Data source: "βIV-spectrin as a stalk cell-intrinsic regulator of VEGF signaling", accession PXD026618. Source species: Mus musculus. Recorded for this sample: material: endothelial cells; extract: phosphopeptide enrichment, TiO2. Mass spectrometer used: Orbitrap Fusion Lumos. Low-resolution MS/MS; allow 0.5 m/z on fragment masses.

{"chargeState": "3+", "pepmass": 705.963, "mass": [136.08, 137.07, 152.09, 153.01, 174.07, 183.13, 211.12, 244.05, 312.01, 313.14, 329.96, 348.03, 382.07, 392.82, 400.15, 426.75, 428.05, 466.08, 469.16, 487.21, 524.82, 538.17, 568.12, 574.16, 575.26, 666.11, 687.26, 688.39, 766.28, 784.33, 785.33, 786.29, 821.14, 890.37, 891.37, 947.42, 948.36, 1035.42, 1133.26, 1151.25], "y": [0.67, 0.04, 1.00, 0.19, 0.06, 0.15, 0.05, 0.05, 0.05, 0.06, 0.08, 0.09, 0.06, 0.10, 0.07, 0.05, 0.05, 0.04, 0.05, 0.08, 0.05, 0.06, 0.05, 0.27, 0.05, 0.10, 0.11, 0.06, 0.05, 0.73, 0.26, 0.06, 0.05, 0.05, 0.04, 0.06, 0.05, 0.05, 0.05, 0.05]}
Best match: SRS(+79.97)S(+79.97)SVGSSSSYPISSAGPR
Match confidence: outside chance, 20%
Alternatives: SRS(+79.97)SS(+79.97)VGSSSSYPISSAGPR [outside chance, 15%]; SRSS(+79.97)S(+79.97)VGSSSSYPISSAGPR [outside chance, 10%]; S(+79.97)RSS(+79.97)SVGSSSSYPISSAGPR [outside chance, 5%]; something unlisted [uncertain, 50%]
The doubt is over which residue is modified.
Fragment assignments (first sequence):
- y4, 400.15
- y5, 487.21
- y6, 574.16
- y7, 687.26
- y8, 784.33
- y8++, 392.82
- y9, 947.42
- b2, 244.05
- b7, 821.14
- y3-NH3, 312.01
- y5-H2O, 469.16
- b3-H3PO4, 313.14
- b11-H2O, 1151.25
- b6-H3PO4 or b13-H3PO4++, 666.11
- Y immonium, 136.08
- y6 isotope, 575.26
- y7 isotope, 688.39
- y8 isotope, 785.33
- y9 isotope, 948.36